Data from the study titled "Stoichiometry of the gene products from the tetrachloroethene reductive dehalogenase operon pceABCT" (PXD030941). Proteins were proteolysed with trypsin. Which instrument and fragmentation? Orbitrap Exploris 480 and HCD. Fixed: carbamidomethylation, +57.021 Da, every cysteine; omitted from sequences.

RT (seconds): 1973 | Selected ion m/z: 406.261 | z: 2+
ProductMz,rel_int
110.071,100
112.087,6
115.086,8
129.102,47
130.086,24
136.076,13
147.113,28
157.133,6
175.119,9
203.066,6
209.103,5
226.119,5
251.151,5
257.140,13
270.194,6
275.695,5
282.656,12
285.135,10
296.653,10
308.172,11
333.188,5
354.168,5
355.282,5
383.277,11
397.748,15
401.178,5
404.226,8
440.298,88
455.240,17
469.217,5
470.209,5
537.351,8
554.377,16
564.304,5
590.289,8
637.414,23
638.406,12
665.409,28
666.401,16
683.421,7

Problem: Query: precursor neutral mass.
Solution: 810.507 Da. Working: subtract the proton mass 1.00728 from the m/z, then multiply by 2.

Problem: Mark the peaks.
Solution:
147.113 y(1)
270.194 b(2)
383.277 b(3)
440.298 b(4)
537.351 b(5)
665.409 b(6)
129.102 y(1)-H2O
130.086 y(1)-NH3
355.282 a(3)
637.414 a(6)
397.748 parent-NH3++
112.087 R-NH3 immonium

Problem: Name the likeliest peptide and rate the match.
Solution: RILGPQK, probability 0.99

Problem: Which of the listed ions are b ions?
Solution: b2, b3, b4, b5 and b6.

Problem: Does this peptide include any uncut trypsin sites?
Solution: Count: 1. Location: after R1.

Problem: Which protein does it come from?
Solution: AAA family ATPase (GQ588_04910, A0A857DGU8), residues 346 to 352.

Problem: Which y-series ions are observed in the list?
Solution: y1.